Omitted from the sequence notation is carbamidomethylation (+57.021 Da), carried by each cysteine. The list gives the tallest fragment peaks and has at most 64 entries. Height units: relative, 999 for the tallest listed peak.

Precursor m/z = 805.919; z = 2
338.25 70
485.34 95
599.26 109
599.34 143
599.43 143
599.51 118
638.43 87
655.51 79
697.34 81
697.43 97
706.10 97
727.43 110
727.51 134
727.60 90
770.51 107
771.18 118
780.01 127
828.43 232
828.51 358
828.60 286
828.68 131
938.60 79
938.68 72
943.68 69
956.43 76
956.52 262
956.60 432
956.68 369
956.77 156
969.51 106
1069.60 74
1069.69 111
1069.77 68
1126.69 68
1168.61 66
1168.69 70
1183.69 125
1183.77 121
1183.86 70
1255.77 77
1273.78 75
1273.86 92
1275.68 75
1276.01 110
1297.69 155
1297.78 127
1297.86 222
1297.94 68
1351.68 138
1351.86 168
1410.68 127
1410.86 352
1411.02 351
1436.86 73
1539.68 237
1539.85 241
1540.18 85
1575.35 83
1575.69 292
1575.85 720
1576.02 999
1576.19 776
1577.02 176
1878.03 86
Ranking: {"SIINNLQTQNFYR": 0.90}
Explained intensity: 24%
Backbone bonds with an ion: 11 of 12
Annotated peaks:
338.25 70 y2
485.34 95 y3
599.26 109 none
599.34 143 y4
599.43 143 none
599.51 118 none
638.43 87 b6-NH3
655.51 79 b6
697.34 81 none
697.43 97 none
706.10 97 y11^2
727.43 110 none
727.51 134 y5
727.60 90 none
770.51 107 none
771.18 118 none
780.01 127 none
828.43 232 none
828.51 358 y6
828.60 286 none
828.68 131 none
938.60 79 y7-H2O
938.68 72 none
943.68 69 none
956.43 76 none
956.52 262 none
956.60 432 y7
956.68 369 none
956.77 156 none
969.51 106 none
1069.60 74 none
1069.69 111 y8
1069.77 68 none
1126.69 68 b10
1168.61 66 none
1168.69 70 none
1183.69 125 y9
1183.77 121 none
1183.86 70 none
1255.77 77 b11-H2O
1273.78 75 none
1273.86 92 b11
1275.68 75 none
1276.01 110 none
1297.69 155 none
1297.78 127 none
1297.86 222 y10
1297.94 68 none
1351.68 138 none
1351.86 168 none
1410.68 127 none
1410.86 352 y11
1411.02 351 none
1436.86 73 b12
1539.68 237 none
1539.85 241 none
1540.18 85 none
1575.35 83 none
1575.69 292 none
1575.85 720 none
1576.02 999 none
1576.19 776 none
1577.02 176 none
1878.03 86 none

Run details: Species listed for the study: Mycoplasmoides genitalium G37 and Mycoplasma mycoides subsp. capri str. GM12. Conditions of this sample: strain: JCVI-Syn3A; material: membrane-enriched cell fraction; genotype: synthetic minimal genome; medium: SP4 medium with 3 mg/mL maltose; time: stationary phase; extract: trypsin/Lys-C digest, C18 cleanup. The proteins were cleaved with trypsin. The mass spectrometer was LTQ Orbitrap Velos Pro. MS2 resolution: low (0.5 m/z tolerance).